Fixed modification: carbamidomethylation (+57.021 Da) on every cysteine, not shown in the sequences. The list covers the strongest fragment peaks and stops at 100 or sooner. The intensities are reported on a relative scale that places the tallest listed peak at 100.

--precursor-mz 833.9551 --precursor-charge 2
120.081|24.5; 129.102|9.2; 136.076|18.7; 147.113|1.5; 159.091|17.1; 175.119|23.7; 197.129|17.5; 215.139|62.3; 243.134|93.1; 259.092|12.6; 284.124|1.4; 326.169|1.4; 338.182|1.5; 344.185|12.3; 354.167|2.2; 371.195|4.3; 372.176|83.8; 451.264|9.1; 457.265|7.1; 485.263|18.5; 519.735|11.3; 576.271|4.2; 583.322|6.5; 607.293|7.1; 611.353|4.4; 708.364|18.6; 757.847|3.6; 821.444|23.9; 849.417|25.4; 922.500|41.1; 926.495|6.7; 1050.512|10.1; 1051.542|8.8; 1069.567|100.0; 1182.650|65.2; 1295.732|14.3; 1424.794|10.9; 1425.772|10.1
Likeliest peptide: LEEIIFTLQELYR (99%)
Modified residues: none
Chemical formula: C78H123N17O23
Calculated monoisotopic mass: 1665.8978 Da
Mass error: -1.3 ppm
Explained intensity: 83%
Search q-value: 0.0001
Order taken from the database: L1-E2, Q9-E10
Interpreted peaks: 120.081 immonium F, 136.076 immonium Y, 175.119 y1, 215.139 a2, 243.134 b2, 259.092 int(EE), 338.182 y2, 344.185 a3, 354.167 b3-H2O, 371.195 int(LQE), 372.176 b3, 451.264 y3, 457.265 a4, 485.263 b4, 583.322 y9-NH3++, 708.364 y5, 821.444 y6, 922.500 y7, 1051.542 y8-H2O, 1069.567 y8, 1182.650 y9, 1295.732 y10, 1424.794 y11

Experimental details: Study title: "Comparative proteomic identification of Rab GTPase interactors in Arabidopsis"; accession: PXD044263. Organism: Arabidopsis thaliana. Recorded for this sample: strain: Col-0; material: roots; treatment: naphthyl acetic acid; dose: 5 µM; time: 3 days after treatment (17 days growth); medium: 0.3x Murashige and Skoog, 1% sucrose, liquid; extract: anti-GFP co-immunoprecipitation of crosslinked microsomes. Protein digestion was performed with trypsin. Spectra from Q Exactive.